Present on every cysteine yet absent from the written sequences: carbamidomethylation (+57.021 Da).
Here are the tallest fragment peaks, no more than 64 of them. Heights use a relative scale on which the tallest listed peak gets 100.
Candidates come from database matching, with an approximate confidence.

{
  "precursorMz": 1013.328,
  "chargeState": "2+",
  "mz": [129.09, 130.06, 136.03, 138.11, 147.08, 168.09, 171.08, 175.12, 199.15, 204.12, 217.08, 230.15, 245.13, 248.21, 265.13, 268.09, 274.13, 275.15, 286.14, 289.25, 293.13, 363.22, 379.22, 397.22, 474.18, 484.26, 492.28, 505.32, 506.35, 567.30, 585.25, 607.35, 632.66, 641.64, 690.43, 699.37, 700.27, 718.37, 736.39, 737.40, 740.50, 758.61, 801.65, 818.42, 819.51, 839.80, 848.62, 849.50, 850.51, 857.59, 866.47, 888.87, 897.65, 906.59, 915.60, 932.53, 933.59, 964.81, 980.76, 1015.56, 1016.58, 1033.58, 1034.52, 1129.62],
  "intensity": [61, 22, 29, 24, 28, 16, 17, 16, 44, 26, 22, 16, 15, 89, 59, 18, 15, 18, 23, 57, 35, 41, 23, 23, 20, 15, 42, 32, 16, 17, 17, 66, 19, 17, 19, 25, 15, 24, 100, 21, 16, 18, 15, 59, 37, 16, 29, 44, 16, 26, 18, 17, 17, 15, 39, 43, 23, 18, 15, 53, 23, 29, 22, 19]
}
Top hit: ESS(+79.97)ES(+79.97)TNTT(+79.97)IEDEDTK 20%; ESS(+79.97)ES(+79.97)T(+79.97)NTTIEDEDTK 10%; ESS(+79.97)ES(+79.97)TNT(+79.97)TIEDEDTK 10%; ESSES(+79.97)T(+79.97)NTT(+79.97)IEDEDTK 10%
The site of the modification is ambiguous.
Neutral mass: 2024.641 Da
Matched peaks under the best match:
129.09: y1-H2O
147.08: y1
199.15: b2-H2O
217.08: b2
230.15: y2-H2O
248.21: y2
286.14: b3-H3PO4
363.22: y3
492.28: y4
607.35: y5
718.37: y6-H2O
736.39: y6
737.40: y6 isotope
849.50: y7
850.51: y7 isotope
932.53: y8-H3PO4
933.59: y8-H3PO4 isotope
1033.58: y9-H3PO4
1034.52: y9-H3PO4 isotope

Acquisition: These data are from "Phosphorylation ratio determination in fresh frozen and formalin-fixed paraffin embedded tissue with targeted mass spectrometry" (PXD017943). Biological source: Homo sapiens. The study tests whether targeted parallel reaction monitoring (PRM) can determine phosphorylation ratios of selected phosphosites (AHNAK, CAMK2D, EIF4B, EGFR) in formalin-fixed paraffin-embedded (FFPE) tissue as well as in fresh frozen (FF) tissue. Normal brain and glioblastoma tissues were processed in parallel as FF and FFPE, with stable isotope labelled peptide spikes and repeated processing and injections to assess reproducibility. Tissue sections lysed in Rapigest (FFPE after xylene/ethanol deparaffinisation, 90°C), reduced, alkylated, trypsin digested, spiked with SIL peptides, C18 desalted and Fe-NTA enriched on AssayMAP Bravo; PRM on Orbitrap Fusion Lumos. The sample: material: fresh frozen brain tissue; clinical group: normal brain. Acquisition instrument: Orbitrap Fusion Lumos. MS2 resolution: low (0.5 m/z tolerance).